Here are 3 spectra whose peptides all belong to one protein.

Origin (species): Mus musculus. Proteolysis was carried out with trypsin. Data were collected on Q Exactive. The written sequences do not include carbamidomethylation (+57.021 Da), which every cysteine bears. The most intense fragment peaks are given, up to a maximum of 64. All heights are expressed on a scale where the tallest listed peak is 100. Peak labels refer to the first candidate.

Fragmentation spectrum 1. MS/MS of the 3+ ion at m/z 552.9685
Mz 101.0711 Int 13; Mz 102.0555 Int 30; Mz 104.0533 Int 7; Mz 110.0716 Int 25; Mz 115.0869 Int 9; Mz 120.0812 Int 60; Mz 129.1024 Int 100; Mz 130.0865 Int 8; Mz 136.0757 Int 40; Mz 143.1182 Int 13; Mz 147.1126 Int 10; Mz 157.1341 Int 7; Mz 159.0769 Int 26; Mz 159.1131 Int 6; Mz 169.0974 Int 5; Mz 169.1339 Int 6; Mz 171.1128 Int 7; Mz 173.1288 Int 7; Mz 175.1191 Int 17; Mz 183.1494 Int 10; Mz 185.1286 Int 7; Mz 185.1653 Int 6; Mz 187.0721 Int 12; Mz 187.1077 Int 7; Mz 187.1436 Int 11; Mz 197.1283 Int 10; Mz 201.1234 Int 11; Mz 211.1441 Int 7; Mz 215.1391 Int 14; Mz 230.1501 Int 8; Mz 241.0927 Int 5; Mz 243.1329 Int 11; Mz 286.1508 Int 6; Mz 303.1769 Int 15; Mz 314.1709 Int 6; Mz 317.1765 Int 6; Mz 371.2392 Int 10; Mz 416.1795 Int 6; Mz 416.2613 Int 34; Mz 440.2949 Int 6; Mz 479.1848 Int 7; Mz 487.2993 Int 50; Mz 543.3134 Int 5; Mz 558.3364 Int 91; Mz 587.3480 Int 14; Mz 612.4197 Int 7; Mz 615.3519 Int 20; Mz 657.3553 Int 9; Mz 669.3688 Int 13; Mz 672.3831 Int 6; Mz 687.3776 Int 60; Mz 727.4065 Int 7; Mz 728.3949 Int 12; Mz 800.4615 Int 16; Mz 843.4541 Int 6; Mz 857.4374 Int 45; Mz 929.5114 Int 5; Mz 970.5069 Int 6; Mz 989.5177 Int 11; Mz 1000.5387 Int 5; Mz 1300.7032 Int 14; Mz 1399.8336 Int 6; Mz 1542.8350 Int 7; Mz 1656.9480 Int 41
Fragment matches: 175.1191 -> y1; 303.1769 -> y2; 416.2613 -> y3; 487.2993 -> y4; 558.3364 -> y5; 687.3776 -> y6; 800.4615 -> y7; 929.5114 -> y8; 1000.5387 -> y9; 187.0721 -> b2; 416.1795 -> b4; 657.3553 -> b6; 728.3949 -> b7; 857.4374 -> b8; 286.1508 -> y2-NH3; 669.3688 -> y6-H2O; 727.4065 -> y13-NH3++; 159.0769 -> a2; 157.1341 -> internal LA-CO; 185.1286 -> internal LA; 215.1391 -> internal EL-CO; 230.1501 -> internal TK; 243.1329 -> internal EL; 314.1709 -> internal LAE; 101.0711 -> immonium Q; 102.0555 -> immonium E
Best match: DAQTKLAELEAALQR (99%)

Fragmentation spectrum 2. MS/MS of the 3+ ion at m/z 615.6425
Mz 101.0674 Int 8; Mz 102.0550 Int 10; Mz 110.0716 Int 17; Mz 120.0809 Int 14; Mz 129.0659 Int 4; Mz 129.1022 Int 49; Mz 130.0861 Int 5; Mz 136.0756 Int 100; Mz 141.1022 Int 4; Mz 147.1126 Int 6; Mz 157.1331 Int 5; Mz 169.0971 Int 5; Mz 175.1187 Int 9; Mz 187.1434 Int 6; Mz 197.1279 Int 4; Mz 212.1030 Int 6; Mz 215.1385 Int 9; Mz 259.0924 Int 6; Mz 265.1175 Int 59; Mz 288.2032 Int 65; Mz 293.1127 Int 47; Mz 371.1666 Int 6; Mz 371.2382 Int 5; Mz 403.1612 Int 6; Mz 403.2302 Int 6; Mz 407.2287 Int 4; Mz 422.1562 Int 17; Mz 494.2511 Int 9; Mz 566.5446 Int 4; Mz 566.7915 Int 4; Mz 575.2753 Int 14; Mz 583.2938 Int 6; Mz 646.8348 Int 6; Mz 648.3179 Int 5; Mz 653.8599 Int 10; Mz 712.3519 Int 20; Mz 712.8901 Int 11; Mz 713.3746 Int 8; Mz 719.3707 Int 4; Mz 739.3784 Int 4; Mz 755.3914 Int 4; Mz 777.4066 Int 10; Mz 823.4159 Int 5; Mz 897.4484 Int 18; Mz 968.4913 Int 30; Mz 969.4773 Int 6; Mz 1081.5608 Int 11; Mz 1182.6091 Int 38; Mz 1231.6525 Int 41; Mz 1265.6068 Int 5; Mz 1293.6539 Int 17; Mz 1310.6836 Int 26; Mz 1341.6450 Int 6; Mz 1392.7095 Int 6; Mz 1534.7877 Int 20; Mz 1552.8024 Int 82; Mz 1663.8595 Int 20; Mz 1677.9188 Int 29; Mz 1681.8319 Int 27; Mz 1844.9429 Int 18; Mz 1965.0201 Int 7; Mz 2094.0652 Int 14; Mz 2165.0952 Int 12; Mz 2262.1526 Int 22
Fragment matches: 175.1187 -> y1; 288.2032 -> y2; 403.2302 -> y3; 575.2753 -> y5; 897.4484 -> y8; 968.4913 -> y9; 1081.5608 -> y10; 1182.6091 -> y11; 1310.6836 -> y12; 1552.8024 -> y14; 1681.8319 -> y15; 293.1127 -> b2; 422.1562 -> b3; 823.4159 -> y7-NH3; 583.2938 -> y11-NH3++; 1293.6539 -> y12-NH3; 646.8348 -> y12-H2O++; 1534.7877 -> y14-H2O; 1663.8595 -> y15-H2O; 265.1175 -> a2; 129.0659 -> internal AG; 187.1434 -> internal TL-CO; 197.1279 -> internal TL-H2O; 215.1385 -> internal TL; 259.0924 -> internal EE; 102.0550 -> immonium E; 110.0716 -> immonium H; 136.0756 -> immonium Y
Best match: YEELQTLAGKHGDDLR (99%)

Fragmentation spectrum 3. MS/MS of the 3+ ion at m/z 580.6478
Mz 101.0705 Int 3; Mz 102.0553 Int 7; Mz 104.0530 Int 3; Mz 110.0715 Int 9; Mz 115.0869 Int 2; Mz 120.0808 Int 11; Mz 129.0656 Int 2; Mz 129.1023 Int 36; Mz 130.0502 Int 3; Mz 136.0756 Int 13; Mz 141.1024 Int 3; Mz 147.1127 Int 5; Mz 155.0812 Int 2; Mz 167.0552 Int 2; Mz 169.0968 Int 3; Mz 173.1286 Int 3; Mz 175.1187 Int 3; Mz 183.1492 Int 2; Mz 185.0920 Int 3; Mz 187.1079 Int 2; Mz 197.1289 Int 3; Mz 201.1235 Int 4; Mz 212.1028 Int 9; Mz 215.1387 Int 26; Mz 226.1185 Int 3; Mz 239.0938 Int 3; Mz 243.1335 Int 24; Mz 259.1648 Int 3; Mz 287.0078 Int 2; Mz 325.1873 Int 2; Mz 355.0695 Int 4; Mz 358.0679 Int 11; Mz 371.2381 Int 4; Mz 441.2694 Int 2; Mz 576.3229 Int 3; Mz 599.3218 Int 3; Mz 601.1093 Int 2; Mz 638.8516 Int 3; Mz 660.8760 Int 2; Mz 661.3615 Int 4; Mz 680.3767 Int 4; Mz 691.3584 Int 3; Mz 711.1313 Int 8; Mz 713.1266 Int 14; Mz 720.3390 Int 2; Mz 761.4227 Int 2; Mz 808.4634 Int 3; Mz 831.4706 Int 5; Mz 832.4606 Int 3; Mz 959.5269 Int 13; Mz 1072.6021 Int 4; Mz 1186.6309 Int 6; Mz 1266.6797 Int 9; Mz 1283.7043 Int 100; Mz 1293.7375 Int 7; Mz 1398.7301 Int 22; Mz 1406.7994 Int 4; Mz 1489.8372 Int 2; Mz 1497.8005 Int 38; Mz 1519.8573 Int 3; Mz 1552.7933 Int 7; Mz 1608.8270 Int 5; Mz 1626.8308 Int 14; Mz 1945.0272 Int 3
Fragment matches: 147.1127 -> y1; 661.3615 -> y5; 831.4706 -> y7; 959.5269 -> y8; 1072.6021 -> y9; 1283.7043 -> y11; 1398.7301 -> y12; 1497.8005 -> y13; 1626.8308 -> y14; 243.1335 -> b2; 129.1023 -> y1-H2O; 1266.6797 -> y11-NH3; 691.3584 -> y12-NH3++; 1608.8270 -> y14-H2O; 215.1387 -> a2; 212.1028 -> internal PN; 325.1873 -> internal PNI; 101.0705 -> immonium Q; 102.0553 -> immonium E
Best match: LEVDPNIQAVRTQEK (99%)

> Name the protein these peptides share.
Keratin, type II cytoskeletal 8 (Krt8, P11679).

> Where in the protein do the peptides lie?
LEVDPNIQAVRTQEK (84-98), YEELQTLAGKHGDDLR (292-307), DAQTKLAELEAALQR (354-368).

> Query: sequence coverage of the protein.
Sequence coverage: 46/490 residues, 9%.